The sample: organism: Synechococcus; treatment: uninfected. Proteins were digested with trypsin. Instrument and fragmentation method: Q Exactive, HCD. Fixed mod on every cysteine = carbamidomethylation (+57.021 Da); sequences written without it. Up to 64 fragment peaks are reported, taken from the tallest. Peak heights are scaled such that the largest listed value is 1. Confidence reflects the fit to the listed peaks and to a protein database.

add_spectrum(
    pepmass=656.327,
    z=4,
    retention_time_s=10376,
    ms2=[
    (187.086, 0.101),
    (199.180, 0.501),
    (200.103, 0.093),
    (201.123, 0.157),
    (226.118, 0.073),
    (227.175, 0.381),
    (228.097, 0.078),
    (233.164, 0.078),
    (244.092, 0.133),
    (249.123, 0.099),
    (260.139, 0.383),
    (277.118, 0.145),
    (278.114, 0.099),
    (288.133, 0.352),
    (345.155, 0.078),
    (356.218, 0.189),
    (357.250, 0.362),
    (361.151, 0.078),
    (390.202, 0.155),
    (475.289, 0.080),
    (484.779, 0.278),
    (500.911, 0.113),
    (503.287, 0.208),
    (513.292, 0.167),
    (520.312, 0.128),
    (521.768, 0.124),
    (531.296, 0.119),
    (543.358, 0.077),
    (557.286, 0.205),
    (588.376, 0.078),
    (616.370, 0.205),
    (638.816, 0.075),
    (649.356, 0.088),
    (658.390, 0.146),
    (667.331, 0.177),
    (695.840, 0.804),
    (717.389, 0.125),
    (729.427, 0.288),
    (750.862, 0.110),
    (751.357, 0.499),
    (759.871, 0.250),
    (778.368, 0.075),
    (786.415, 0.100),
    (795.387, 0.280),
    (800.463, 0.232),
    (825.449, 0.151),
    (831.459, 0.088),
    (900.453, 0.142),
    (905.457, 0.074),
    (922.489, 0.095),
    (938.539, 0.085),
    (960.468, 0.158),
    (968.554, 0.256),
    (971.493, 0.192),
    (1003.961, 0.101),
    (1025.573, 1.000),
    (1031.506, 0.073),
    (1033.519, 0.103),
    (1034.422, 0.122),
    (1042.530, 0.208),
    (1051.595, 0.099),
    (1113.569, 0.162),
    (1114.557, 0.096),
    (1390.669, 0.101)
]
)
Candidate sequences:
1) LLEFLSSDQAQGGYAAANHEYPLK | 99%
Modifications: none
Chemical formula: C118H176N30O38
Calculated monoisotopic mass: 2621.2762 Da
Share of listed intensity explained: 57%
Cleavages seen: 18 of 23
Measured neutral mass: 2621.279 Da
Order not fixed by the main ion series: S6-D8, P22-K24
What each peak is: 199.18 is a2+; 200.10 is int(QA); 201.12 is int(LS); 227.18 is b2+; 244.09 is int(DQ); 249.12 is int(EF-CO); 277.12 is int(EF); 278.11 is int(GGY); 356.22 is b3+; 357.25 is y3+; 390.20 is int(LEF); 475.29 is a4+; 503.29 is b4+; 520.31 is y4+; 521.77 is y9++; 557.29 is y10++; 588.38 is a5+; 616.37 is b5+; 638.82 is y11++; 649.36 is y5+; 667.33 is y12++; 695.84 is y13++; 750.86 is y14-H2O++; 751.36 is y14-NH3++; 759.87 is y14++; 786.42 is y6+; 795.39 is y15++; 900.45 is y7+; 905.46 is b8+; 971.49 is y8+; 1003.96 is y19++; 1033.52 is b9+; 1042.53 is y9+; 1113.57 is y10+; 1390.67 is y13+
Likely interfering peptide: TWGPAAADALLAR, charge 2, m/z 656.85; its peaks: 288.13 is b2+; 345.16 is b3+; 543.36 is y5+; 658.39 is y6+; 729.43 is y7+; 800.46 is y8+; 968.55 is y10+; 1025.57 is y11+